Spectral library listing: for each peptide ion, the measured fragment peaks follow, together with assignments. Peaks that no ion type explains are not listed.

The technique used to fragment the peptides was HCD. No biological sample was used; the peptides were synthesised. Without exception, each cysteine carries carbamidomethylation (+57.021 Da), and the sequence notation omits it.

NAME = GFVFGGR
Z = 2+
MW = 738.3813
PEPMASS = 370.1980
112.087|3% [imm. R-NH3]
120.081|62% [imm. F]
158.093|11% [y1-NH3]
175.119|16% [y1]
177.102|93% [a2]
205.097|36% [b2]
215.114|7% [y2-NH3]
219.149|15% [int. FV-CO]
232.140|2% [y2]
247.143|5% [int. FV]
262.118|3% [int. FGG]
272.136|17% [y3-NH3]
289.162|37% [y3]
304.165|4% [b3]
418.220|1% [y4-H2O]
419.204|14% [y4-NH3]
436.230|100% [y4]
518.272|3% [y5-NH3]
535.299|58% [y5]
Match confidence: 0.99